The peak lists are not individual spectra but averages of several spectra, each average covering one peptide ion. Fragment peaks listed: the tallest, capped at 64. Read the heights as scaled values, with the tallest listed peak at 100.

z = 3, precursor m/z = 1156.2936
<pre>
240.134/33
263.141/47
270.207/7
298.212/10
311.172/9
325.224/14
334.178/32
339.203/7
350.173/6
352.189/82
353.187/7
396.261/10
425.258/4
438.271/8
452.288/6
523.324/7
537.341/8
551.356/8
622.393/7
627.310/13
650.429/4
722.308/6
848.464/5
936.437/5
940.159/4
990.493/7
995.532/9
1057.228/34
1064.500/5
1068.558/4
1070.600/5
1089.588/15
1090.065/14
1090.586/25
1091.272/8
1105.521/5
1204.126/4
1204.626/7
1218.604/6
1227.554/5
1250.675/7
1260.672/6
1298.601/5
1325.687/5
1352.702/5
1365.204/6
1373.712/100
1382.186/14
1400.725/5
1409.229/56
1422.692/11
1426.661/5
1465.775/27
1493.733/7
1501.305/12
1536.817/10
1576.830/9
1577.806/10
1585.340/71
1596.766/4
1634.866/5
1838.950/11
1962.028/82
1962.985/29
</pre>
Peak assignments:
  1373.712 y25++
  1585.340 y30++
  1409.229 y26++
  1057.228 y30+++
  240.134 PAA internal
  1465.775 y27++
  1089.588 y20++
  1501.305 y28++
  1536.817 y29++
  298.212 b3
  1576.830 y30-NH3++
  537.341 b6
  339.203 VPAA internal
  1204.626 y22++ iso1
  1365.204 y25-NH3++
  722.308 y7
  1260.672 y23++
  1227.554 y11
  1298.601 y12
  1064.500 y10
  1634.866 y31++
  936.437 y9
  1426.661 y13
  650.429 b7
  1204.126 y22++
  1596.766 y15
Candidates, best first:
- VVVPAAIAPEINDKIRAIAVQAYQTLGC(+57.02)AGMAR (99%)
Mods: carbamidomethylation on C28; Calculated monoisotopic mass: 3465.8588 Da; Intensity explained: 46%; Bonds covered: 17 of 32; Order not fixed by the main ion series: P9-E10, N12-D13, K14-I18, A19-V20, T25-L26, G27-R33

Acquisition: The sample is from Escherichia coli. Frag. method: HCD.